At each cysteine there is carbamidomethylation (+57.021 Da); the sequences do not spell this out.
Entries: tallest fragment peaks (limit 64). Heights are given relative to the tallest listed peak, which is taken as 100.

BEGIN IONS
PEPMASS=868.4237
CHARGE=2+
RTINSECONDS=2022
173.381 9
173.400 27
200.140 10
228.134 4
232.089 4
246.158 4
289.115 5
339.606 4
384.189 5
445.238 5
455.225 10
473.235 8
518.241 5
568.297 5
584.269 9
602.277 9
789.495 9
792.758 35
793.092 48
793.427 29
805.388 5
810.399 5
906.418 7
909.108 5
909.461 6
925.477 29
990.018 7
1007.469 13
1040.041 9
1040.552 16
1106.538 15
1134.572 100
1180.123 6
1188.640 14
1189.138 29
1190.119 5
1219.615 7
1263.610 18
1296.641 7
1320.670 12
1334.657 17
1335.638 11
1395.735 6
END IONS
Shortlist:
  SGGSLAEPGAVSWQFSR (0.90)
Mods: none | Chemical formula: C76H114N22O25 | Calculated mass: 1734.8325 Da | Error: +0.2 ppm | Intensity explained: 34% | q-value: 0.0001 | From protein: Probable transcriptional regulatory protein FEAC_02710 (FEAC_02710, A0A0D8FY58) | Protein positions: 120-136
Fragment annotation: 1134.572 (y_10), 1263.610 (y_11), 1334.657 (y_12), 455.225 (b_6-H2O), 584.269 (b_7-H2O), 602.277 (b_7), 473.235 (b_6), 909.461 (y_7), 810.399 (y_6), 384.189 (b_5-H2O), 289.115 (b_4), 445.238 (a_6), 228.134 (int GAV)

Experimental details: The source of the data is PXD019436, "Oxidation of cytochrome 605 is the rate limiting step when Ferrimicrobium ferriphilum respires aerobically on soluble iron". Taxonomy: Ferrimicrobium acidiphilum DSM 19497. The enzyme used for digestion was trypsin. Data were collected with HCD fragmentation on Orbitrap Fusion.